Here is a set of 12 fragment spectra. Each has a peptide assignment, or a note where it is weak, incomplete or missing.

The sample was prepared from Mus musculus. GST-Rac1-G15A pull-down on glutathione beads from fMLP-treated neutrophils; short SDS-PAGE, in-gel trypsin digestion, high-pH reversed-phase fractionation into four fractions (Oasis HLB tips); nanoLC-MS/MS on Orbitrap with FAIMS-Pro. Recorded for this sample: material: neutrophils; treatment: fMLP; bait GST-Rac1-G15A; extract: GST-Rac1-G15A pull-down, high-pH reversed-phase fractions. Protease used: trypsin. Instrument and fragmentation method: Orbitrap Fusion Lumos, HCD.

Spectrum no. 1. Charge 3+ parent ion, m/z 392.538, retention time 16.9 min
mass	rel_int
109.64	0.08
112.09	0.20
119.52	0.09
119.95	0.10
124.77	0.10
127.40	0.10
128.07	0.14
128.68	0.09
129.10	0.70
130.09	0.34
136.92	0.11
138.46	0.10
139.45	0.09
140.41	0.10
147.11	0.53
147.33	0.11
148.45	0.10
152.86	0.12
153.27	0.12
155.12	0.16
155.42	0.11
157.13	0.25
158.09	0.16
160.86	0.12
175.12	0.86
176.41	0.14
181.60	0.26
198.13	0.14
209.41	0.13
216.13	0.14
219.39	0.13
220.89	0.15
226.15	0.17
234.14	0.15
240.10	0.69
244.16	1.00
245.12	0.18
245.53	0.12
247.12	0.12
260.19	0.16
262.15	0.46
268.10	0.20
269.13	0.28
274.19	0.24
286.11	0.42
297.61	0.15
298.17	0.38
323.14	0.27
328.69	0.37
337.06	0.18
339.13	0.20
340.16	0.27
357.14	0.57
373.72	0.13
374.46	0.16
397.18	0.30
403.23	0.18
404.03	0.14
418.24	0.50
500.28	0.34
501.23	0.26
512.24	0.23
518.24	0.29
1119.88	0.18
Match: unidentified

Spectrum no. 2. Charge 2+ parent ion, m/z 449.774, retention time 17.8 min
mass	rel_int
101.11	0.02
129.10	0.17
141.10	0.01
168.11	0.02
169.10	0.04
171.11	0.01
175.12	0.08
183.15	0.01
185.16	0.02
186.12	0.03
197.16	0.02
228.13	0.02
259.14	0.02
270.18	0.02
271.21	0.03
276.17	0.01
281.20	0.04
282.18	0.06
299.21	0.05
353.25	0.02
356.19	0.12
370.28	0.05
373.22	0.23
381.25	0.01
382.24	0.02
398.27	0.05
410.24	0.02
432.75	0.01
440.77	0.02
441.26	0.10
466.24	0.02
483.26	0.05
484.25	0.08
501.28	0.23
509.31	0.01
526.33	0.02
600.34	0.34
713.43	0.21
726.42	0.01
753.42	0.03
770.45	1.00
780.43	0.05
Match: unassigned

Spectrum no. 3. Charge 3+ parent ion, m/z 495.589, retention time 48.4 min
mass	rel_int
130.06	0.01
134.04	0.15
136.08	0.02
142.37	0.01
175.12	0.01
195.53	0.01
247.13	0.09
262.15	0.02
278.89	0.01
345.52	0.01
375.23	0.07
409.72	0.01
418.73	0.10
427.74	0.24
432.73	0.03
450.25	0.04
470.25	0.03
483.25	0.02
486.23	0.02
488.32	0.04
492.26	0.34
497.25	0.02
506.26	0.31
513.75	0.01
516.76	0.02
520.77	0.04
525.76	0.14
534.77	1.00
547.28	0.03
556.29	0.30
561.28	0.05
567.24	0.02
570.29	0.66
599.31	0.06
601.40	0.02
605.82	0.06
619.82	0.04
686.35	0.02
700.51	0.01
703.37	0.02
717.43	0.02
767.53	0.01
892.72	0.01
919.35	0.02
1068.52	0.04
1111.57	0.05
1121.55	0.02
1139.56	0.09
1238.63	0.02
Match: no confident match

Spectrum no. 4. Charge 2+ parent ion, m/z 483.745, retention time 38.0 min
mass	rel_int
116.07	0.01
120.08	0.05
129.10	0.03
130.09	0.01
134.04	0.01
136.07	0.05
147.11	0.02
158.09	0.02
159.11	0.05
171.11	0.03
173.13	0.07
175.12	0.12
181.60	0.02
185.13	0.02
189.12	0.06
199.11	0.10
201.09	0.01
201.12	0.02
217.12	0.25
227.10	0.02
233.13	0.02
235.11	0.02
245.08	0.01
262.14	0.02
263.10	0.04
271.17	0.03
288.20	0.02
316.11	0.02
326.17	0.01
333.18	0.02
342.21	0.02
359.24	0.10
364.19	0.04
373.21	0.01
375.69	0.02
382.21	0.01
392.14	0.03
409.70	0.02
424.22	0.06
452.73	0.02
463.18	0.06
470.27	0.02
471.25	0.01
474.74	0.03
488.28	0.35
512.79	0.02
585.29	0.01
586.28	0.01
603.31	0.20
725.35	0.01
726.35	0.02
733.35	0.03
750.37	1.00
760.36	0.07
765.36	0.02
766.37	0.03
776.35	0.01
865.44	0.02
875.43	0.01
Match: none found

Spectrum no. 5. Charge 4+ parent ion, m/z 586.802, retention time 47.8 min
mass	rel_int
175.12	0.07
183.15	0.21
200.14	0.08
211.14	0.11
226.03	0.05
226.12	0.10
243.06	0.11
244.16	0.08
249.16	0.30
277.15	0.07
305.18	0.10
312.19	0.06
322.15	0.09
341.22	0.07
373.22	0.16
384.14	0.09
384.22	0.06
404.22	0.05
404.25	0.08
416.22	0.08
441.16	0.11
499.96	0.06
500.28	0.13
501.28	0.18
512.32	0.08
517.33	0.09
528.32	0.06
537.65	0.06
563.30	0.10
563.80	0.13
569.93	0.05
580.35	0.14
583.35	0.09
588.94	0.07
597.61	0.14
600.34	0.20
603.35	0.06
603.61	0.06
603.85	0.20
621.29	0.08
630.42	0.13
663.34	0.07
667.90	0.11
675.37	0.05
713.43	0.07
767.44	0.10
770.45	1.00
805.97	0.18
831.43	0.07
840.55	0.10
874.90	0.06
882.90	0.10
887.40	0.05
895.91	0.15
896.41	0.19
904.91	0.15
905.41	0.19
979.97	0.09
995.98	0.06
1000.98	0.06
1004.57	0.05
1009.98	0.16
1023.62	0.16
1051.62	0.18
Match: no confident match

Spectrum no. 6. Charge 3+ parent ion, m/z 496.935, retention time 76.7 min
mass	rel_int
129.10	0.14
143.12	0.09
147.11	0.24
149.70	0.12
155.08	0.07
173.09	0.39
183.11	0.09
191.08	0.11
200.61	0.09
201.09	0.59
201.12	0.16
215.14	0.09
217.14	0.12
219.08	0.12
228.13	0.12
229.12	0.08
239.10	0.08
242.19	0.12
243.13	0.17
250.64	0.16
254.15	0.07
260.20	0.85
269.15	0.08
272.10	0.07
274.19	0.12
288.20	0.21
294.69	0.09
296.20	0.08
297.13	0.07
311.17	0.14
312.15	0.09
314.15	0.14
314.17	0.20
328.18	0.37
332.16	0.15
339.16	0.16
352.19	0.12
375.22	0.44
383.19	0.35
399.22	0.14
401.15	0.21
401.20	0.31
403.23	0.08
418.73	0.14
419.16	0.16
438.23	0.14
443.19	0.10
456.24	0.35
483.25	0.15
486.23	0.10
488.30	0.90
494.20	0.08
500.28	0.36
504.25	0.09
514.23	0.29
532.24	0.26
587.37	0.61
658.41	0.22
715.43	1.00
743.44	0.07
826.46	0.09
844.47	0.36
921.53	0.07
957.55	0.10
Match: no confident match

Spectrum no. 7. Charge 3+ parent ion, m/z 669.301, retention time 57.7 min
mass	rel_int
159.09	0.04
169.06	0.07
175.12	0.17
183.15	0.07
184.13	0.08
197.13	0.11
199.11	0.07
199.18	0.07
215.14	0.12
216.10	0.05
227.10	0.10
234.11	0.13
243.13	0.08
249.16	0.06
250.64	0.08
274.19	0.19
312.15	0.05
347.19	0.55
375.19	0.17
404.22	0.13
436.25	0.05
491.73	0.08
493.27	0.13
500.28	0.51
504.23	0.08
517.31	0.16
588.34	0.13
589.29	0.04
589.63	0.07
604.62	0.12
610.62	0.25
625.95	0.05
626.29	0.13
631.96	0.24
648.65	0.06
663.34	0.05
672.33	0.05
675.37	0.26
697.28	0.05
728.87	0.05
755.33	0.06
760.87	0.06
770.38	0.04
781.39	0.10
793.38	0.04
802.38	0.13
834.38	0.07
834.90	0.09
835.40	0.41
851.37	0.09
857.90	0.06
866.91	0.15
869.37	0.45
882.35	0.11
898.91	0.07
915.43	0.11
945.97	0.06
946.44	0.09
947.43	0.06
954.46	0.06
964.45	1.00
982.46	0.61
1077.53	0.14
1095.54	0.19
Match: no peptide assigned

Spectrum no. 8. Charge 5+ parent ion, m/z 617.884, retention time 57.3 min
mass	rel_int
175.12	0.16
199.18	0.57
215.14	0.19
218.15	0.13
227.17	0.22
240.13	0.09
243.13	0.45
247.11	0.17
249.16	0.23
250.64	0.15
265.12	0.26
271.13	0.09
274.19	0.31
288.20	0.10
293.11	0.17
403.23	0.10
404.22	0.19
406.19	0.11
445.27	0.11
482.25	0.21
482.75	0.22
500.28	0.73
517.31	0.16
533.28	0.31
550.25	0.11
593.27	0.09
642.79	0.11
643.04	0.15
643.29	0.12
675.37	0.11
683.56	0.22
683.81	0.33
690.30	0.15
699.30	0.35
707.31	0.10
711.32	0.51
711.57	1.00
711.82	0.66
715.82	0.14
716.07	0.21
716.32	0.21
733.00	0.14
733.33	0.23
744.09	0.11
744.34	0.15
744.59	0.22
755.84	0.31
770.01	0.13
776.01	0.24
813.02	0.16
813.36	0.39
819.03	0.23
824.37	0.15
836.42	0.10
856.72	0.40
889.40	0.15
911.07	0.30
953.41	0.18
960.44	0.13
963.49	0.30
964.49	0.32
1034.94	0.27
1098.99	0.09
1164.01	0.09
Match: no confident match

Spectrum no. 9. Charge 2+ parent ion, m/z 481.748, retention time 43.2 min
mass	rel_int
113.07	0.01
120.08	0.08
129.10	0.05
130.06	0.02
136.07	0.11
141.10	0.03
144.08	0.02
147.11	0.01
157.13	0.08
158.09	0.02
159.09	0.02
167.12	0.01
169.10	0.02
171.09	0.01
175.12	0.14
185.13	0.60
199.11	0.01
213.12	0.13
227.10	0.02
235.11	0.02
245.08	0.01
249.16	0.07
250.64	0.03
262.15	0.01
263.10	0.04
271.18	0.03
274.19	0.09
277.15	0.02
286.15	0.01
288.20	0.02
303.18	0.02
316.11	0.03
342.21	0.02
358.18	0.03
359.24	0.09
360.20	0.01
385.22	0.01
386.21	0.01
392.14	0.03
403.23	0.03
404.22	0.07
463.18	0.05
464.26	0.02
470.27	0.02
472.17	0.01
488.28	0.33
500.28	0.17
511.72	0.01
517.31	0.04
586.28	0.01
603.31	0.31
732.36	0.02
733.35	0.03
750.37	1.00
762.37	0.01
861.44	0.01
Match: no reliable match

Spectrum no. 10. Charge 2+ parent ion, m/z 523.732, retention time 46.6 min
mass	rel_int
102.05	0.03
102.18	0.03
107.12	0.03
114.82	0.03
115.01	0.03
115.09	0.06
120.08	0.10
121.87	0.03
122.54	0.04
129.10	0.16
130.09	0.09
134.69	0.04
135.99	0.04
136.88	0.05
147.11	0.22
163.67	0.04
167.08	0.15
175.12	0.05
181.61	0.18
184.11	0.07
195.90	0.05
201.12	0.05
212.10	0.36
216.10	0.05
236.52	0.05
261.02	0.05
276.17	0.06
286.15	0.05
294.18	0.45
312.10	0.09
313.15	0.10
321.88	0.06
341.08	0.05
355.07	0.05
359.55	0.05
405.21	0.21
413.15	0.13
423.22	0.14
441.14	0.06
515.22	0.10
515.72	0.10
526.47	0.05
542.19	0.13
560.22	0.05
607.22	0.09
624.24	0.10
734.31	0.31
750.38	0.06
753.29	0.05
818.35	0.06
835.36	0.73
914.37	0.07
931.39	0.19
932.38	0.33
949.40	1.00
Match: unidentified

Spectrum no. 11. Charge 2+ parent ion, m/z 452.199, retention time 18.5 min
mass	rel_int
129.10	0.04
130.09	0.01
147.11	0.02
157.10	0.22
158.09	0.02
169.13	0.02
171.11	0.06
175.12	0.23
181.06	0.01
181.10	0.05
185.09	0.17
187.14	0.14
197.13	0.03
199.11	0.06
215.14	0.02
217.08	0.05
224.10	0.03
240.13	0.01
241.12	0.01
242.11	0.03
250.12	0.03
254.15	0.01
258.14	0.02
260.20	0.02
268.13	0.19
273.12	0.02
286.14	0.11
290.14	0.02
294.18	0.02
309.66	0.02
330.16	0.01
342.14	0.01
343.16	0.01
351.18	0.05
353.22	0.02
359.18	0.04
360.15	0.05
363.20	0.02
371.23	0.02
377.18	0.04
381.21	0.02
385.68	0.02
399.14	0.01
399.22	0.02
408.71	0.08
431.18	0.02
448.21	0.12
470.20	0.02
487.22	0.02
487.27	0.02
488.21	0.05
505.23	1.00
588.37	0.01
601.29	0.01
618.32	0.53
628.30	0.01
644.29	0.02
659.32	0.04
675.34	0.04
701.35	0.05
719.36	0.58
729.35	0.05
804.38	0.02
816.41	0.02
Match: no peptide assigned

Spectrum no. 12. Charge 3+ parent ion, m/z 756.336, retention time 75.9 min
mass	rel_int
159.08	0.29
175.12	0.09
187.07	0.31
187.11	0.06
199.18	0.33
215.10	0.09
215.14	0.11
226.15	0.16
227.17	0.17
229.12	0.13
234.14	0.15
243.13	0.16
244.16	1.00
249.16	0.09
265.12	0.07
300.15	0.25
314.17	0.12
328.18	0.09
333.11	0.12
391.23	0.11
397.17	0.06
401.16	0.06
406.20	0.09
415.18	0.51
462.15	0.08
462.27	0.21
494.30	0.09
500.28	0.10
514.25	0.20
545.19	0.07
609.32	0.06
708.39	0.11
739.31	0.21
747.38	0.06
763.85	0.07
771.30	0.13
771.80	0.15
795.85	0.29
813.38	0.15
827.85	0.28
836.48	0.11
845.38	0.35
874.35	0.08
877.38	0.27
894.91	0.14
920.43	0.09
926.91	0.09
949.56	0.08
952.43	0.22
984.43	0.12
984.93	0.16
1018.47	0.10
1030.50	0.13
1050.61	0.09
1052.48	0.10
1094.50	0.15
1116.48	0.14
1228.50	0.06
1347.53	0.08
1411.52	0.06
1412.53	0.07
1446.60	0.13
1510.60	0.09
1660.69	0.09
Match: not identified